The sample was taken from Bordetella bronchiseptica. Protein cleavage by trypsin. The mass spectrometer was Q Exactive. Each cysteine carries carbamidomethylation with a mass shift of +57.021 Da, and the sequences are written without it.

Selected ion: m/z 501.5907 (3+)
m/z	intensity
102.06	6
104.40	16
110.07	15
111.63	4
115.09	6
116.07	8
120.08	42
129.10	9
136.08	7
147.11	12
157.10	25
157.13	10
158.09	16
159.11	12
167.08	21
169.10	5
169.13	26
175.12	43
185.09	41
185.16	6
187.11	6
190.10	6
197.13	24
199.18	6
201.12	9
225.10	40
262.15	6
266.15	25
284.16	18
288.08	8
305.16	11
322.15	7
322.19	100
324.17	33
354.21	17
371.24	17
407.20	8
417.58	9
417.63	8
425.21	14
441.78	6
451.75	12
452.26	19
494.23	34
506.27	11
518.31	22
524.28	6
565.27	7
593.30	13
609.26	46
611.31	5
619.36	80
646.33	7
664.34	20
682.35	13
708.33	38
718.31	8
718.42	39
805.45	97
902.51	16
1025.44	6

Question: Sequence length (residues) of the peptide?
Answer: A total of 14 residues.

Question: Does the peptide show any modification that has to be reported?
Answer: No.

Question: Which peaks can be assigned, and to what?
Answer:
  175.12 y1 +R
  322.19 y2 +F
  494.23 y4 +GD
  609.26 y5 +D
  708.33 y6 +V
  225.10 b2 +SH
  324.17 b3 +V
  425.21 b4 +T
  524.28 b5 +V
  611.31 b6 +S
  682.35 b7 +A
  158.09 y1-NH3
  305.16 y2-NH3
  407.20 b4-H2O
  506.27 b5-H2O
  593.30 b6-H2O
  664.34 b7-H2O
  159.11 internal-VS-CO
  169.10 internal-VS-H2O
  187.11 internal-VS
  201.12 internal-VT
  288.08 internal-DGD
  110.07 imm H
  120.08 imm F

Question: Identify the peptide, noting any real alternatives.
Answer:
- SHVTVSAIVDGDFR - 0.99

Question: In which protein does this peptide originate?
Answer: GTP cyclohydrolase FolE2 (folE2, Q7WL36), residues 172 to 185.

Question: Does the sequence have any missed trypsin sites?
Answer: No, none.

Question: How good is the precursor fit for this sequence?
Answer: The calculated value is m/z 501.5914, and the resulting error is -1.5 ppm.